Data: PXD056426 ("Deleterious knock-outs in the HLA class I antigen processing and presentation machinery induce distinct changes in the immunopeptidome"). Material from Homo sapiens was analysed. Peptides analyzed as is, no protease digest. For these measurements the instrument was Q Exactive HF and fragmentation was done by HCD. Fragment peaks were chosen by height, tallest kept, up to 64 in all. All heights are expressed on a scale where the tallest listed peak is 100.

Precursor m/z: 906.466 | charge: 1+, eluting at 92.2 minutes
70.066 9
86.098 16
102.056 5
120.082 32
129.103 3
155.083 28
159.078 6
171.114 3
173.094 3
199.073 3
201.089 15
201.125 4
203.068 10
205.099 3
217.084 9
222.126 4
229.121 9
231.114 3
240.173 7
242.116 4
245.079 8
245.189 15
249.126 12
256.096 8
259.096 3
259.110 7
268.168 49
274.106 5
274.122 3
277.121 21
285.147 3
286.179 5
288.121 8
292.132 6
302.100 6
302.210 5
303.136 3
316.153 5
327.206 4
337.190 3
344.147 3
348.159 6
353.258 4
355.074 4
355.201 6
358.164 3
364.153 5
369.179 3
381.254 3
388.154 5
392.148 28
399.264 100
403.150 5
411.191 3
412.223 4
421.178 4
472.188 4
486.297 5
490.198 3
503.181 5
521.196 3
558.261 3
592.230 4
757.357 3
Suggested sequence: SEFGSPGLL (99%)
Modified residues: none
Cleavages seen: 6 of 8
Protein match: Microtubule-associated protein 1S (MAP1S, Q66K74)
Observed mass: 905.459 Da
Peak identities: 70.066 -> Imm-P | 86.098 -> Imm-L/I | 102.056 -> Imm-E | 120.082 -> Imm-F | 217.084 -> b2 | 242.116 -> int. GSP | 245.189 -> y2 | 268.168 -> int. PGL | 274.122 -> int. FGS-H2O | 292.132 -> int. FGS | 302.210 -> y3 | 355.201 -> int. SPGL | 364.153 -> b3 | 381.254 -> y4-H2O | 399.264 -> y4 | 421.178 -> b4 | 486.297 -> y5 | 490.198 -> b5-H2O | 757.357 -> b8-H2O